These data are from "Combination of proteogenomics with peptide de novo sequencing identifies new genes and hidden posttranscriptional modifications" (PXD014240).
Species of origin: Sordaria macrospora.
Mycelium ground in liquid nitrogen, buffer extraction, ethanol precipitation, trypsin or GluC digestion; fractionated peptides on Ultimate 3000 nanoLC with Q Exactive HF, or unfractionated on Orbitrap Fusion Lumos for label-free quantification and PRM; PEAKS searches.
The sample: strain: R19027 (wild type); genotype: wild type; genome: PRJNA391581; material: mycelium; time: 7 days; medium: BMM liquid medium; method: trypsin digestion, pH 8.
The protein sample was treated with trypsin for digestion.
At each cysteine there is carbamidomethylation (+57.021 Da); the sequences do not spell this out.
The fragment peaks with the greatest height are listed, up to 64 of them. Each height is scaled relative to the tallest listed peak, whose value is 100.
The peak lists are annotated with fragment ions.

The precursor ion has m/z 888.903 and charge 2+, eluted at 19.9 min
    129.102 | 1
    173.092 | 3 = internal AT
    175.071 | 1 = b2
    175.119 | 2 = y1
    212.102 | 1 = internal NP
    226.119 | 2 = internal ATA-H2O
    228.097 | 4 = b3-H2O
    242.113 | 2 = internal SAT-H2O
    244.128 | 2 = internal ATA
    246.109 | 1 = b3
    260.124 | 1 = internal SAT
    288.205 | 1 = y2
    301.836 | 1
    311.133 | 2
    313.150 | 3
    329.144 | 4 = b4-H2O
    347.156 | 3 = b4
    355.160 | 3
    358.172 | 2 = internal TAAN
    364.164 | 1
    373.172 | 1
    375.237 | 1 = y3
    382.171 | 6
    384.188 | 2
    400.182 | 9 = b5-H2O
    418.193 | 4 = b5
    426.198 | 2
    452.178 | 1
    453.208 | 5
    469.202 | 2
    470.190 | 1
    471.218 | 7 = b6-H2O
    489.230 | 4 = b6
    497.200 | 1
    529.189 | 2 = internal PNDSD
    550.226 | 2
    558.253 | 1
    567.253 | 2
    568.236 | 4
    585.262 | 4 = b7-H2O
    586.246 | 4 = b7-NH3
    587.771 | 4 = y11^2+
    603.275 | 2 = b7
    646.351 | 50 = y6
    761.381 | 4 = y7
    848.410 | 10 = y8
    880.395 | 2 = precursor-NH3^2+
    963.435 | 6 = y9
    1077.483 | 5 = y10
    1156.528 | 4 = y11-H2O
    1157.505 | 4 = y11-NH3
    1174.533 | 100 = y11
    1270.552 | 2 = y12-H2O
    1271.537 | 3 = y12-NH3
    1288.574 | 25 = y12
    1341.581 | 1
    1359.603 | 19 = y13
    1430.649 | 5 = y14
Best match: SSATAANPNDSDPSSSLR
Probability: 99%
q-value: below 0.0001
Protein match: Autophagy-related protein 11 (SMACR_04225, A0A8S8ZU56)
Position in protein: 911-928
Species: Sordaria macrospora